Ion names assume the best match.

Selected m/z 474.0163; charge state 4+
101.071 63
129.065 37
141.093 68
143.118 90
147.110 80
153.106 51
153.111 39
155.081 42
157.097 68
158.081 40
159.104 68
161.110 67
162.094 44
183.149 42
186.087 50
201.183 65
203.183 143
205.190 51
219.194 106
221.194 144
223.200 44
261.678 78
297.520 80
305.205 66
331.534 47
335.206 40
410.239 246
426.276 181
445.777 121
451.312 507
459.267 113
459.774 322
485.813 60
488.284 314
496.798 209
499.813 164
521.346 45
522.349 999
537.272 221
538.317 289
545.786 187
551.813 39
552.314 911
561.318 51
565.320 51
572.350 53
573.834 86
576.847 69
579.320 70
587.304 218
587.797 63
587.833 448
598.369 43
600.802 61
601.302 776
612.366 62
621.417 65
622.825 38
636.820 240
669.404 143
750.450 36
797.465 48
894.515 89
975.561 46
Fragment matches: Q immonium (101.071), internal-VG (157.097), internal-GQ (186.087), y2++ (261.678), whole tag (305.205), b5-H3PO4++ (410.239), y1 (451.312), b6-H3PO4++ (459.774), b7-H3PO4++ (488.284), y2 (522.349), b7++ (537.272), b8-H3PO4++ (552.314), b9-H3PO4++ (587.833), b8++ (601.302), y3 (621.417), b9++ (636.820), b4 (750.450), b7-H3PO4 (975.561)
Matches:
#1 [+304.2054]-ARAFS[+79.9663]VGQAVAK[+304.2054]: 99%
Chemical formula: C67[13C]14H138N23[15N]2O24P | Intensity explained: 58% | Backbone bonds with an ion: 6 of 11 | Observed mass: 1892.036 Da | Residues the ladder does not order: A1-F4, S5-G7

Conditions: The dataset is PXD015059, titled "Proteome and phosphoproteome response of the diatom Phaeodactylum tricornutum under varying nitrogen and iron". The sample derives from Phaeodactylum tricornutum. Sample conditions: material: cells; fraction: fraction 1. Acquisition was done on LTQ Orbitrap Velos.